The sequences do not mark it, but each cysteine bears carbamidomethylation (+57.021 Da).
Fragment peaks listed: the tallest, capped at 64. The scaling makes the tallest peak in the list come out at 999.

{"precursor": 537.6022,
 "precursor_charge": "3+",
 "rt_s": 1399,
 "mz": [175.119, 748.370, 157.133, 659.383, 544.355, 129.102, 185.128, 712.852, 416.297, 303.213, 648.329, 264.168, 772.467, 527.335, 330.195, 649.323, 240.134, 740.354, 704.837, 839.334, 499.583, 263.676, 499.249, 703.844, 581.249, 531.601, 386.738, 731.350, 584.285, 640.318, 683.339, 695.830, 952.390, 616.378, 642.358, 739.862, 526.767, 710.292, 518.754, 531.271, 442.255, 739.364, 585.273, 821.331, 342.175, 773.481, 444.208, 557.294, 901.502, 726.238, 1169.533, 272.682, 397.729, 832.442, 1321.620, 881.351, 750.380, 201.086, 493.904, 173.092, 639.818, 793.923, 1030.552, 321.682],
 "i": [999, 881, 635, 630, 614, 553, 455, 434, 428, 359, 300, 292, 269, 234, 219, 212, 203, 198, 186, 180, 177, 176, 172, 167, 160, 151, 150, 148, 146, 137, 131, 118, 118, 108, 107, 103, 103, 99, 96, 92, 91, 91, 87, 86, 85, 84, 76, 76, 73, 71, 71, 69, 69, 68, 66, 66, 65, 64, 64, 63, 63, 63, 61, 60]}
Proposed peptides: no reliable match
Observed mass: 1609.785 Da

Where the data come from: The sample was prepared from Mus musculus. The study examines brain proteome changes in a creatine transporter (Slc6a8) knockout mouse model of creatine transporter deficiency and the effect of intranasal dodecyl creatine ester treatment. Label-free proteomics was done on cortex, hippocampus, cerebellum, brain stem and muscle from wild-type, vehicle-treated knockout and treated knockout mice (8 per group). This run set holds vehicle-treated knockout and wild-type mice. Digestion: trypsin. Note that the data were acquired on Q Exactive HF with HCD fragmentation.